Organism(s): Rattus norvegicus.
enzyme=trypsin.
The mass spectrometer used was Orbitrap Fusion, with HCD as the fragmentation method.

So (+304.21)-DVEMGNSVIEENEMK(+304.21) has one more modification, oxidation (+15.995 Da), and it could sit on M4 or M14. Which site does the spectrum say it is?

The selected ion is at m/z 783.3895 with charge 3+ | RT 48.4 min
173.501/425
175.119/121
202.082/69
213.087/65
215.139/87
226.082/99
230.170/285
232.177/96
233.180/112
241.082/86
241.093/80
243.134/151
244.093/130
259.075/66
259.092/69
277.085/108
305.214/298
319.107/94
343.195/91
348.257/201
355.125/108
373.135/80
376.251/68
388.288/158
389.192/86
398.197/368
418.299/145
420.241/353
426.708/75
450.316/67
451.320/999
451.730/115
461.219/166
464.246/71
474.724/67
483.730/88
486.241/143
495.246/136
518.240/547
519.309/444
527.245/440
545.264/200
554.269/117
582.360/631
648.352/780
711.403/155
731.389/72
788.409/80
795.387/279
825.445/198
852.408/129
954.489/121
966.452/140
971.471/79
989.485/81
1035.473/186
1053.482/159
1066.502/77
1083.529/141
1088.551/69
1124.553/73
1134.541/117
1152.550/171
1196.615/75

Result: site M4, (+304.21)-DVEM(+15.99)GNSVIEENEMK(+304.21). With the modification on M4 there is a fit to y2 at 582.360, b4 at 795.387 and y4 at 825.445; with it on M14 there is not.

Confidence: high
Peak labels:
- y1, 451.320
- b3, 648.352
- y2, 582.360
- b2, 519.309
- b1, 420.241
- cleaved tag, 305.214
- b4, 795.387
- y4, 825.445
- b7-H2O, 1035.473
- b8, 1152.550
- b7, 1053.482
- y3, 711.403
- int IE, 243.134
- y6, 1083.529
- b6, 966.452
- int EN, 244.093
- b5, 852.408
- y5, 954.489
- b8-H2O, 1134.541
- int EM(+15.99), 277.085
- int EEN-H2O, 355.125
- int EN-H2O, 226.082
- int M(+15.99)GN, 319.107
- int IE-CO, 215.139
- int EE-H2O, 241.082
- b7-CH4SO, 989.485
- b5-CH4SO, 788.409
- int EEN, 373.135
- y6-NH3, 1066.502
- y7, 1196.615
- a8, 1124.553
- b4-CH4SO, 731.389
- int NS, 202.082
- int EE, 259.092
- b8-CH4SO, 1088.551
- int EM(+15.99)-H2O, 259.075